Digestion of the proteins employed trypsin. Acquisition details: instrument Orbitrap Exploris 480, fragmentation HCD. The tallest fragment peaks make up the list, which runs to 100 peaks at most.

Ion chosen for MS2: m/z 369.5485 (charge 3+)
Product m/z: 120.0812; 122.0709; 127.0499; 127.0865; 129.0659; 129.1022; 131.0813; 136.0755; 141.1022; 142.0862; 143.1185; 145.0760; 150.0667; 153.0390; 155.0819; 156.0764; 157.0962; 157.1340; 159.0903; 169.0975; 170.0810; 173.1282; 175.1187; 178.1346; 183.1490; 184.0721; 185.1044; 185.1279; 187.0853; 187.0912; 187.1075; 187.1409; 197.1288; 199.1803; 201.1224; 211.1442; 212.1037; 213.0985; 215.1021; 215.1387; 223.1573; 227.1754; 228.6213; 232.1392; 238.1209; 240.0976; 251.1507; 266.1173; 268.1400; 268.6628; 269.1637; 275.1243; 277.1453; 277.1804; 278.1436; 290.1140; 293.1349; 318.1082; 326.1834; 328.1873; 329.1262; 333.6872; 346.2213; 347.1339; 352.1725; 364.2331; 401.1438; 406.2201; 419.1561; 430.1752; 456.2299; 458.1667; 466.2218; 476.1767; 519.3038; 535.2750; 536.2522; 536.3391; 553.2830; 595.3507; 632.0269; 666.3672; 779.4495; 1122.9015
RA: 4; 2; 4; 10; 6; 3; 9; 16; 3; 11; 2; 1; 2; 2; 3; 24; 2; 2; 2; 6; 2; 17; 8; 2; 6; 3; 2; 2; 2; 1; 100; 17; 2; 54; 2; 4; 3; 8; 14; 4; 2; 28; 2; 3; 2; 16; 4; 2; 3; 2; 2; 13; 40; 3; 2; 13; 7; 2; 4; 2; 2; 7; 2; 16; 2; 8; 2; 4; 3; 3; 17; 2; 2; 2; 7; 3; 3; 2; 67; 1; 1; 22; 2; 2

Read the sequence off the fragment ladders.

Precursor m/z 369.5485 at 3+ works out to 1105.624 Da neutral mass.

Beginning at water plus a proton (19.018), read the y ions from the C-terminus:
y1 175.1187: +156.1009 = R
y2 232.1392: +57.0205 = G
y4 456.2299: +224.0907 = maybe H + S; order not shown
y5 553.2830: +97.0531 = P
y6 666.3672: +113.0842 = L/I
y7 779.4495: +113.0823 = L/I
What remains between the final y ion and the whole peptide (MH+)? 327.18 = an unresolved gap

Series: b; read from: N-terminus; start: a proton (1.007):
b2 215.1021: +214.0948 = maybe D + V; order not shown
b3 328.1873: +113.0852 = L/I

These steps get as far as [214.0948 Da]LLLP[224.0907 Da]GR, leaving the gaps open. Any L could be I.

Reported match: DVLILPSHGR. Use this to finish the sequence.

214.0948 Da is DV, whose residues add up to 214.095.
224.0907 Da is SH, whose residues add up to 224.091.
Whole peptide: calculated 1105.624 Da, measured 1105.624.

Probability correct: 0.99
Marked peaks:
175.12 → y(1)
183.15 → internal LP-CO
185.10 → y(3)^2
187.11 → a(2)
199.18 → internal LI-CO
211.14 → internal LP
215.10 → b(2)
227.18 → internal LI
228.62 → y(4)^2
232.14 → y(2)
268.14 → y(5)-H2O^2
277.15 → y(5)^2
328.19 → b(3)
333.69 → y(6)^2
352.17 → y(3)-NH3
456.23 → y(4)
535.28 → y(5)-H2O
536.25 → y(5)-NH3
536.34 → b(5)-H2O
553.28 → y(5)
666.37 → y(6)
779.45 → y(7)